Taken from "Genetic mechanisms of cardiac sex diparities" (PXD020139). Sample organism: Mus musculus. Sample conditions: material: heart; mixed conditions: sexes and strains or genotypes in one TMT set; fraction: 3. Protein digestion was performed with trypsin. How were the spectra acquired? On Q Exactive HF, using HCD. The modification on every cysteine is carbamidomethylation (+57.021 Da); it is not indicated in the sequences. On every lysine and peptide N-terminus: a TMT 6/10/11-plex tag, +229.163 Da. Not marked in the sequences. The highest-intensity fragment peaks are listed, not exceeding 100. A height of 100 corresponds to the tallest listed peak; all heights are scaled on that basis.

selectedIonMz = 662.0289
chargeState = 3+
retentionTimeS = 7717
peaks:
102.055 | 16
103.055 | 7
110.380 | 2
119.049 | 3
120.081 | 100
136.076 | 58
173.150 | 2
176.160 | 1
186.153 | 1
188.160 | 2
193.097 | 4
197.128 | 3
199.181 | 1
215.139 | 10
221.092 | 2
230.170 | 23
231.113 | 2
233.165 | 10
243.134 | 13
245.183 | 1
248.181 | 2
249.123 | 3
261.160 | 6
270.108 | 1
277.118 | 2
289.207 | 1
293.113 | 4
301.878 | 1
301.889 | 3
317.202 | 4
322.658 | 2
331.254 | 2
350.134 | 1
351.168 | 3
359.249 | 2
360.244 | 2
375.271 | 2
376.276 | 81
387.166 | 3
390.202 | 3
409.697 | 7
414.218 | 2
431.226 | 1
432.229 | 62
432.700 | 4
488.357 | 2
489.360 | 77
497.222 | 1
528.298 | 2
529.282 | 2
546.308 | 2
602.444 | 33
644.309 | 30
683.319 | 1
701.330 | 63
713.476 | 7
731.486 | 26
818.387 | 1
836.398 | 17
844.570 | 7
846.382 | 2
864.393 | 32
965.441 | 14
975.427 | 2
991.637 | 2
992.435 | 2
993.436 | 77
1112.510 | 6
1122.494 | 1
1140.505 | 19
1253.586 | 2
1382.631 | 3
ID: SDPDGYEFLEILK
Confidence: 99%
PTMs: only the fixed ones | Formula: C86[13C]8H144N16[15N]2O28 | Theoretical neutral mass: 1983.0607 Da | Intensity explained: 93% | Observed mass: 1983.065 Da
Peak identities: 120.081: F immonium, 376.276: y1, 489.360: y2, 993.436: b7, 701.330: b5, 432.229: b2, 136.076: Y immonium, 602.444: y3, 864.393: b6, 644.309: b4, 731.486: y4, 230.170: intact tag, 1140.505: b8, 836.398: a6, 102.055: E immonium, 965.441: a7, 243.134: LE internal, 215.139: LE-CO internal, 233.165: FL-CO internal, 844.570: y5, 713.476: y4-H2O, 1112.510: a8, 261.160: FL internal, 293.113: YE internal, 317.202: b1, 193.097: GY-CO internal, 249.123: EF-CO internal, 390.202: EFL internal, 1382.631: b10, 277.118: EF internal, 975.427: b7-H2O, 529.282: b3, 414.218: b2-H2O, 991.637: y6, 359.249: y1-NH3, 846.382: b6-H2O, 1253.586: b9, 221.092: GY internal, 350.134: GYE internal, 270.108: PDG internal, 1122.494: b8-H2O, 683.319: b5-H2O, 245.183: y2++, 289.207: a1